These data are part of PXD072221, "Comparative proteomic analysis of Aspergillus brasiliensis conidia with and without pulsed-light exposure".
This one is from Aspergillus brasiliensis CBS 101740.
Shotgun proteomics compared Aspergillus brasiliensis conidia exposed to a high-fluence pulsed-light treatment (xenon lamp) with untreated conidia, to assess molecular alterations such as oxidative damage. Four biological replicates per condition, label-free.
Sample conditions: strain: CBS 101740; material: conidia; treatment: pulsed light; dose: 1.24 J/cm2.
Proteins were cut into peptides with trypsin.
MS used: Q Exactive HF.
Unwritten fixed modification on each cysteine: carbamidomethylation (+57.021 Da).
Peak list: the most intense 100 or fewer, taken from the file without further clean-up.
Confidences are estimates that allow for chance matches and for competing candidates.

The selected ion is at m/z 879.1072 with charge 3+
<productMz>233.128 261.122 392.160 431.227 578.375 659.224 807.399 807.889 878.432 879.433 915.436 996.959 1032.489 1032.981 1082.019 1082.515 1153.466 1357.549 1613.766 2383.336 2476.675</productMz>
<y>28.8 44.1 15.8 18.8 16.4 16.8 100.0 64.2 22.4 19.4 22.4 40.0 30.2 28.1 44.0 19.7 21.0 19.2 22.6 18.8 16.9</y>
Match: IVPYVAYTDPQFGHVGLHEHEAR (uncertain)
Ion assignments: internal-PY-28 at 233.128, internal-PY at 261.122, internal-PYVA at 431.227, y14(2+) at 807.399, y16(2+) at 915.436, y17(2+) at 996.959, y18(2+) at 1032.489, y19(2+) at 1082.019, y19(2+) isotope at 1082.515, y14 at 1613.766